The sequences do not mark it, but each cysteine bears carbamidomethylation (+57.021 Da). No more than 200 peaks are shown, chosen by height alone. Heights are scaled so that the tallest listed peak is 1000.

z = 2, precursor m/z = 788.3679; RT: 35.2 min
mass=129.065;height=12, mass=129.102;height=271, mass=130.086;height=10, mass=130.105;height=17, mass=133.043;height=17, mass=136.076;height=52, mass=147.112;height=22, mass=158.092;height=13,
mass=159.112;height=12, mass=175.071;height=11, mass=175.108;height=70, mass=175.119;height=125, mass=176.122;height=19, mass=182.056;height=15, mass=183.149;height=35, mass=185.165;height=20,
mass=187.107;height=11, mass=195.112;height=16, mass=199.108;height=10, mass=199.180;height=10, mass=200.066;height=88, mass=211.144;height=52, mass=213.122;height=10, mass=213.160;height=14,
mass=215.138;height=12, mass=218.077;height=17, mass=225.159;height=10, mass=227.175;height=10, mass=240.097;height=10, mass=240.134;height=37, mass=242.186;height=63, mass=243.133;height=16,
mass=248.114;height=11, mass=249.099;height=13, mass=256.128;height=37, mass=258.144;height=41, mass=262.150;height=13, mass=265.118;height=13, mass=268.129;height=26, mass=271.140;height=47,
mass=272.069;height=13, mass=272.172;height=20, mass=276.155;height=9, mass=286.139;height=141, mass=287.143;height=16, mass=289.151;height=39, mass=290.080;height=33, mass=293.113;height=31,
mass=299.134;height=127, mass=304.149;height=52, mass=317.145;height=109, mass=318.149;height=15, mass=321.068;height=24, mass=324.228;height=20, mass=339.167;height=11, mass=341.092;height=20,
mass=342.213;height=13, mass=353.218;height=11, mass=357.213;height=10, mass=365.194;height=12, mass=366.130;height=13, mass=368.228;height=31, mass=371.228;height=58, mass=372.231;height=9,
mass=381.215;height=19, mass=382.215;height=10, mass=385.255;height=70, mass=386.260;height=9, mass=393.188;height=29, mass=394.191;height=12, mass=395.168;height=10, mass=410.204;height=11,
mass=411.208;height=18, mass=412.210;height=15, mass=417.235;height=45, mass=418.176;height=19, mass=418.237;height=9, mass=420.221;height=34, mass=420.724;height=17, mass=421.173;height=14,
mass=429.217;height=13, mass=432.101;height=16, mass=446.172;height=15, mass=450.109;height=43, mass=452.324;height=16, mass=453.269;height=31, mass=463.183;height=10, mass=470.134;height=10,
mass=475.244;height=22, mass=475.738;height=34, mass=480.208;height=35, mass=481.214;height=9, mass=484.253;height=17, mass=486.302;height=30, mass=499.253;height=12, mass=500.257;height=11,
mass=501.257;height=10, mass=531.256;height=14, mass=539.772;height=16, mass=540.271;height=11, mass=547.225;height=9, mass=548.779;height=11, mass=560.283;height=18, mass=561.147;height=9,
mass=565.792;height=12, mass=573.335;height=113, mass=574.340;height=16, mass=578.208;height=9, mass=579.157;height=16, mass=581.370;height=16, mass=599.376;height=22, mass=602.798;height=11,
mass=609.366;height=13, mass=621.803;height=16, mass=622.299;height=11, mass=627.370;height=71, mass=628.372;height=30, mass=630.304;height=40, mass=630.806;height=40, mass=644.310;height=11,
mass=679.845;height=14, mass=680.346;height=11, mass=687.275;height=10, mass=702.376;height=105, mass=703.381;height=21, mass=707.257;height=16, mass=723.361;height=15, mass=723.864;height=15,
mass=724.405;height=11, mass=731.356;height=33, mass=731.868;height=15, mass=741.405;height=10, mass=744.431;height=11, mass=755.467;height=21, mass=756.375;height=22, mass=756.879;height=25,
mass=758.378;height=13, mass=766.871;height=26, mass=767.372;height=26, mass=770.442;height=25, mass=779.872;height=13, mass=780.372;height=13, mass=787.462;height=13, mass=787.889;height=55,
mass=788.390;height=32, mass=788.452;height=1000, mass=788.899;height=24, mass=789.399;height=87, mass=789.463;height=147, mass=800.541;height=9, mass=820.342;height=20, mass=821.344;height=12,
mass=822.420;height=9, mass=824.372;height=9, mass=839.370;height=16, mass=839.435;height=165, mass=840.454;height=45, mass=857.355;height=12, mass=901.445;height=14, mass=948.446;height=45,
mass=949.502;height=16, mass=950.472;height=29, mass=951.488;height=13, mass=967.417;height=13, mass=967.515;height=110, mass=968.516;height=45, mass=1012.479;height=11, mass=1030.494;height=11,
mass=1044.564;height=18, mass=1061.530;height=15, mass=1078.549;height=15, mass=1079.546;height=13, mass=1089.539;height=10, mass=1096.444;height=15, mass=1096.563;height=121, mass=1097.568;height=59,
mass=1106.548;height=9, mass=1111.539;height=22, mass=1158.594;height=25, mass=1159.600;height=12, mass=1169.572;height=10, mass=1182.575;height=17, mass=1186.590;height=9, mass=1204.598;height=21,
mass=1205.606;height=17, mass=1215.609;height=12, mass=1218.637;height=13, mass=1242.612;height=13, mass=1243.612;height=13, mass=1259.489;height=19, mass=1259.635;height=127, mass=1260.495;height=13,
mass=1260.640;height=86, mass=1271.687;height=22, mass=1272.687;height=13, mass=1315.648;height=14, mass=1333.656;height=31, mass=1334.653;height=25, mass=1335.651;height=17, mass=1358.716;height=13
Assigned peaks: 175.119 y1 +R, 385.255 y3 +PL, 486.302 y4 +T, 573.335 y5 +S, 702.376 y6 +E, 839.435 y7 +H, 420.221 y7²⁺, 484.253 y8²⁺ +Q, 630.304 y10²⁺ +YE, 218.077 b2 +(carb)-SS, 317.145 b3 +V, 480.208 b4 +Y, 158.092 y1-NH3, 368.228 y3-NH3, 950.472 y8-NH3, 475.244 y8-H2O²⁺, 475.738 y8-NH3²⁺, 539.772 y9-H2O²⁺, 200.066 b2-H2O, 299.134 b3-H2O, 289.151 a3, 268.129 int(STP-H2O), 286.139 int(STP), 395.168 int(EQH), 421.173 int(YEQ), 136.076 Imm-Y, 176.122 y1 iso1, 287.143 int(STP) iso1, 318.149 b3 iso1, 386.260 y3 iso1, 420.724 y7²⁺ iso1, 481.214 b4 iso1, 540.271 y9-H2O²⁺ iso1, 574.340 y5 iso1, 630.806 y10²⁺ iso1, 703.381 y6 iso1
Plausible peptides:
#1 (carb)-SSVYEQHESTPLR - 90%
Elemental formula: C66H102N20O25
Precursor error: -7.1 ppm
Bonds covered: 10 of 12
Neutral mass: 1574.721 Da
Stretches of unproven order: S1-S2, P11-L12

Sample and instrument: organism=Homo sapiens. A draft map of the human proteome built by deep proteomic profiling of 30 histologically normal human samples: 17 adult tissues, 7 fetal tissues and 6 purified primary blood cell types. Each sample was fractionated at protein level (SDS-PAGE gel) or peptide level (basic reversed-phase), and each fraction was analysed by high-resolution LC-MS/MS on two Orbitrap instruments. Sample conditions: clinical group: histologically normal; time: fetal; material: gut; extract: basic reversed-phase peptide fractionation; method: basic reversed-phase fractionation, LTQ Orbitrap Elite; fraction: 20. How were the ions fragmented? By HCD.